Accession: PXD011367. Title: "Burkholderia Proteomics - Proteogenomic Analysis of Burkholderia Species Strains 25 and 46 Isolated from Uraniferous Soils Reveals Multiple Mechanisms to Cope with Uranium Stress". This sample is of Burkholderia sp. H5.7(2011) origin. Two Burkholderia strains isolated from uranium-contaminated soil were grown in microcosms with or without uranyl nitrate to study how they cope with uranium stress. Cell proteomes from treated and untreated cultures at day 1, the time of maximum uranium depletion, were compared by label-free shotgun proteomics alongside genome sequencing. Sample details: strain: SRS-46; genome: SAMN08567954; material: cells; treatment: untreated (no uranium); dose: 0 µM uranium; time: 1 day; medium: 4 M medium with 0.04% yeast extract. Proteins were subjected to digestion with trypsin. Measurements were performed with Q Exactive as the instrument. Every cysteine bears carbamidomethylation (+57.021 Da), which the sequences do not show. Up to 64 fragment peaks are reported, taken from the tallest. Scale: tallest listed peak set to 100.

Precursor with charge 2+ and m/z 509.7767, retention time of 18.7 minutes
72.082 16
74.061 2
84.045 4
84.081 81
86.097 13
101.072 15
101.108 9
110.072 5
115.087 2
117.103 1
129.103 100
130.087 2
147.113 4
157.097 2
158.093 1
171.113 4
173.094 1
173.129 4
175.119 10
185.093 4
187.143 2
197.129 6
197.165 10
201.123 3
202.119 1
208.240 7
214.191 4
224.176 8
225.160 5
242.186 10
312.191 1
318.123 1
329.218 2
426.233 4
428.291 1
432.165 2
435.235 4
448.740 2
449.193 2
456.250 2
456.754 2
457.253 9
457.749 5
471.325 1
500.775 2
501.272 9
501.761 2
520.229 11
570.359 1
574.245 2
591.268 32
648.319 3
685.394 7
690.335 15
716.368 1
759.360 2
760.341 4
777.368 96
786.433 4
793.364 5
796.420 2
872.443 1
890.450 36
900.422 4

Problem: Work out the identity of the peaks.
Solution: 72.082 -> imm. V, 84.081 -> imm. K-NH3, 86.097 -> imm. L/I, 101.108 -> a1, 158.093 -> y1-NH3, 171.113 -> int. VA, 173.129 -> int. LS-CO, 175.119 -> y1, 201.123 -> int. LS, 214.191 -> a2, 224.176 -> b2-H2O, 225.160 -> b2-NH3, 242.186 -> b2, 312.191 -> b3-NH3, 318.123 -> y2-NH3, 329.218 -> b3, 428.291 -> b4, 432.165 -> y3-NH3, 449.193 -> y3, 500.775 -> precursor-H2O²⁺, 520.229 -> y4, 570.359 -> b6, 574.245 -> y5-NH3, 591.268 -> y5, 690.335 -> y6, 759.360 -> y7-H2O, 760.341 -> y7-NH3, 777.368 -> y7, 872.443 -> y8-H2O, 890.450 -> y8

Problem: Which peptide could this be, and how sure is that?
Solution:
- KLSVAANCR: 99%

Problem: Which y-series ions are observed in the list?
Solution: y1, y3, y4, y5, y6, y7 and y8.

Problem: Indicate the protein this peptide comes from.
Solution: NADH-quinone oxidoreductase (JAO13_18275, A0A8I1AMY5, Burkholderia cepacia), residues 38 to 46 (not unique: other genes encoding it, 22).

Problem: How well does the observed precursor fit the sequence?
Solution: The theoretical m/z is 509.7768, which gives an error of -0.1 ppm.

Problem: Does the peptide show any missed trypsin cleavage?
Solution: Yes; the enzyme missed 1, after K1.